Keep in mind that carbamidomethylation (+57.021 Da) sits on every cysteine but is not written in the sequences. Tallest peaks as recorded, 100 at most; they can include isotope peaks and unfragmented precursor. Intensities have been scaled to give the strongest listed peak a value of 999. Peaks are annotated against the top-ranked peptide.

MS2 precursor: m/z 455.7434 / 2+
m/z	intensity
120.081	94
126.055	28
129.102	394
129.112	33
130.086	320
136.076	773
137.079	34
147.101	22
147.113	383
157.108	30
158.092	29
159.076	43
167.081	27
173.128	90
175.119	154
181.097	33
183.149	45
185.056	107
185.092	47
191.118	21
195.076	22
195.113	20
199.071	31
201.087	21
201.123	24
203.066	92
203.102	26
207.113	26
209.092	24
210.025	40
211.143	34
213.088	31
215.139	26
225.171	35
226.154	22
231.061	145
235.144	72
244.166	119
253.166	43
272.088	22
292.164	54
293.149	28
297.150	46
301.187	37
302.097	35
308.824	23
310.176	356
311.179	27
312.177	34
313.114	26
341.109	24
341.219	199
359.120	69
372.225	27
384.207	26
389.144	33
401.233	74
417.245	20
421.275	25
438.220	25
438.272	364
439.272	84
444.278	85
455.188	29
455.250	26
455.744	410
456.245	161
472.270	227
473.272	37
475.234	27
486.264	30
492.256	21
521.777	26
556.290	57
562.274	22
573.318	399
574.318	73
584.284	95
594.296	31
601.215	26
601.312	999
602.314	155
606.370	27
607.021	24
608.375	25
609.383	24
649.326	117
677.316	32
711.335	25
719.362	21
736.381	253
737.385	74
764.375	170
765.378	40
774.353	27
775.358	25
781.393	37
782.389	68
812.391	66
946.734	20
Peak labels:
  129.10 y1-H2O
  129.11 a1
  130.09 y1-NH3
  136.08 imm. Y
  137.08 imm. Y M+1
  147.11 y1
  201.09 int. AE
  253.17 b2-NH3
  292.16 y2-H2O
  293.15 y2-NH3
  310.18 y2
  311.18 y2 M+1
  384.21 b3-NH3
  401.23 b3
  444.28 a4
  455.74 prec^2
  456.25 prec^2 M+1
  472.27 b4
  473.27 b4 M+1
  573.32 a5
  574.32 a5 M+1
  584.28 b5-NH3
  601.31 b5
  602.31 b5 M+1
  736.38 a6
  737.39 a6 M+1
  764.38 b6
  765.38 b6 M+1
Candidates:
1) RLMAEYK (confidence 90%)
Molecular formula: C40H67N11O11S | Cleavages seen: 4 of 6 | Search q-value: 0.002 | Residues whose order the peaks leave open: R1-M3
Likely also present: VYYNAGPK, 2+, precursor 456.23. Ions: y2 244.17, y3 301.19, y4 372.23, y5 486.26, y6 649.33, y7 812.39

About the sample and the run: Species of origin: Homo sapiens. Doxycycline-induced (1 µg/mL, 24 h) tagged SLC in HEK 293 cells; NP-40 lysis, StrepTactin pulldown, SDS elution, SP3 trypsin/Lys-C digestion, C18 stage-tip; label-free nano-LC-MS/MS on Q Exactive with 50 cm C18 column. Experimental condition: strain: HEK 293 Jump In T-REx; material: cells; genotype: overexpression of strep-HA-tagged SLC15A3; treatment: doxycycline induction; dose: 1 µg/mL doxycycline; time: 24 h induction; medium: high-glucose DMEM with 10% FBS; extract: StrepTactin affinity purification. Proteolytic enzyme: trypsin. Data were collected with HCD fragmentation on Q Exactive.